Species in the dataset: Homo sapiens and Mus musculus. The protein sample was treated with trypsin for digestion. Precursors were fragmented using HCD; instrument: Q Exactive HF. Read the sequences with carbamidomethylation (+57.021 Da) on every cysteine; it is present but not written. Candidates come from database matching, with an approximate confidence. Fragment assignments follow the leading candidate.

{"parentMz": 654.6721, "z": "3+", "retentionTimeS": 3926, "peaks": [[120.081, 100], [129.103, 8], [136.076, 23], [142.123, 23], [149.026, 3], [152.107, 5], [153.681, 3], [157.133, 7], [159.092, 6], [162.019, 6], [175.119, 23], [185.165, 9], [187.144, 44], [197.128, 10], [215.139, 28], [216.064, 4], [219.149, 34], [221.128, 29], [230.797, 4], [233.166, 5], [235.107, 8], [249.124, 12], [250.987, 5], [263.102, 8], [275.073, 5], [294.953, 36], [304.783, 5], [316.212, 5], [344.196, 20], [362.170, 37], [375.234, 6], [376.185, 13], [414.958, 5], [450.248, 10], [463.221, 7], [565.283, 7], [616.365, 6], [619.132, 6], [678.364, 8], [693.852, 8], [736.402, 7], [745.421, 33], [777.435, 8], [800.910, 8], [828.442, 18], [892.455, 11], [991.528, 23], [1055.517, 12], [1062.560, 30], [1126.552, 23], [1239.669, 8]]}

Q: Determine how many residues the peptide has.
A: Residues: 16.

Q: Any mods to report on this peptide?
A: Yes, the peptide bears oxidation on M14.

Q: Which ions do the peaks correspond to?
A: {"175.12": "y1 +R", "450.25": "y3 +M[+15.9949]K", "565.28": "y4 +D", "678.36": "y5 +L", "777.44": "y6 +V", "892.46": "y7 +D", "1055.52": "y8 +Y", "1126.55": "y9 +A", "693.85": "y11 2+ +FL", "800.91": "y13 2+ +VD", "215.14": "b2 +IT", "1062.56": "y9-CH4SO", "197.13": "b2-H2O", "344.20": "b3-H2O", "187.14": "a2", "221.13": "internal-TF-CO", "235.11": "internal-AY", "249.12": "internal-TF", "263.10": "internal-DF", "362.17": "internal-FVD", "376.19": "internal-DFL", "463.22": "internal-TFVD", "120.08": "immonium F", "136.08": "immonium Y"}

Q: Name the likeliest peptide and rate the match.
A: ITFVDFLAYDVLDM[+15.9949]KR
Conf.: 0.99

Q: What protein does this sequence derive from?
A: Glutathione S-transferase Mu 5 (GSTM5, P46439, Homo sapiens), residues 153 to 168.

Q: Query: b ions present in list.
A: b2.

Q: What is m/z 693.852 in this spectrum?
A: The ion y11 2+ accounts for m/z 693.852: the last 11 residues (FLAYDVLDMKR), charge 2+.